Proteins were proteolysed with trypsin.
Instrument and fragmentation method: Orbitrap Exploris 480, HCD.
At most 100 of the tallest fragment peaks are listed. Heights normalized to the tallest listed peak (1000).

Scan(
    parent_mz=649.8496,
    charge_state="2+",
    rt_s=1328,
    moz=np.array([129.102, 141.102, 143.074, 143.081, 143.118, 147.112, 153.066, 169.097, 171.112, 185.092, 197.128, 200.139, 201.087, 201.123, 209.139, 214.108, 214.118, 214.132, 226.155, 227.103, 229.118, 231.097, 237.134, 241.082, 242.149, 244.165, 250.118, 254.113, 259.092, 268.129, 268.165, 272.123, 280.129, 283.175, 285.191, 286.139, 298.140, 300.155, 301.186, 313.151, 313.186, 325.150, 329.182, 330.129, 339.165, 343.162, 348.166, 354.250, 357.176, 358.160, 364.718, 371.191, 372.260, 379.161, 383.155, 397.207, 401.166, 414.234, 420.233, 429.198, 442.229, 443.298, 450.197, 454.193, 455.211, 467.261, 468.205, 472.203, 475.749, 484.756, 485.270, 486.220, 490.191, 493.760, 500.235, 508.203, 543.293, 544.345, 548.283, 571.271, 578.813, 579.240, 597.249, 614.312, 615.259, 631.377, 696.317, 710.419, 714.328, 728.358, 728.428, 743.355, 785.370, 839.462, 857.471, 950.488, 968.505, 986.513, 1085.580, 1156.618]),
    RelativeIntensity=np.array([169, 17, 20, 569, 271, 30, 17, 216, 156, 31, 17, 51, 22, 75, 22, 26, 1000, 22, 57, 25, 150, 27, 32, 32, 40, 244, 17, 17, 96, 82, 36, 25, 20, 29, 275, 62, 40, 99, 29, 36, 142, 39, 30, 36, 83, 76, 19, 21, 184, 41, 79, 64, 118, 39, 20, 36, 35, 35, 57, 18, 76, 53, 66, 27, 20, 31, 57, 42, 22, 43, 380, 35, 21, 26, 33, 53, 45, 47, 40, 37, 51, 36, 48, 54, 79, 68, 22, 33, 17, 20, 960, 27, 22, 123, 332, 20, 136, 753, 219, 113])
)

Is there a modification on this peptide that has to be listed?
Nope.

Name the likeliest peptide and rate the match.
AAAVEEPSTAKPK (99%)

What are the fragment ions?
147.11 -> y1+ +K, 244.17 -> y2+ +P, 372.26 -> y3+ +K, 443.30 -> y4+ +A, 544.35 -> y5+ +T, 631.38 -> y6+ +S, 728.43 -> y7+ +P, 364.72 -> y7++, 857.47 -> y8+ +E, 986.51 -> y9+ +E, 493.76 -> y9++, 1085.58 -> y10+ +V, 543.29 -> y10++, 1156.62 -> y11+ +A, 578.81 -> y11++, 143.08 -> b2+ +AA, 214.12 -> b3+ +A, 313.19 -> b4+ +V, 442.23 -> b5+ +E, 571.27 -> b6+ +E, 129.10 -> y1-H2O+, 226.16 -> y2-H2O+, 354.25 -> y3-H2O+, 710.42 -> y7-H2O+, 839.46 -> y8-H2O+, 420.23 -> y8-H2O++, 968.51 -> y9-H2O+, 484.76 -> y9-H2O++, 285.19 -> a4+, 414.23 -> a5+, 143.12 -> internal AV-CO, 171.11 -> internal AV, 185.09 -> internal PS, 200.14 -> internal AK, 201.12 -> internal VE-CO, 227.10 -> internal EP, 229.12 -> internal VE, 231.10 -> internal EE-CO, 241.08 -> internal EE-H2O, 242.15 -> internal AAV, 259.09 -> internal EE, 268.13 -> internal PST-H2O, 283.18 -> internal TAK-H2O, 286.14 -> internal PST, 300.16 -> internal AVE, 301.19 -> internal TAK, 357.18 -> internal PSTA, 358.16 -> internal VEE, 371.19 -> internal AAVE, 429.20 -> internal AVEE, 455.21 -> internal VEEP, 485.27 -> internal PSTAK

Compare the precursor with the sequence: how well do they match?
-2.4 ppm, based on a calculated m/z of 649.8512.

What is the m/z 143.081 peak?
m/z: 143.081 | Ion: b2+ | Description: the first 2 residues (AA), charge 1+

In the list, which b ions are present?
b2, b3, b4, b5 and b6.

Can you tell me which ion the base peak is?
That peak, m/z 214.118, is b3+: the first 3 residues (AAA), charge 1+.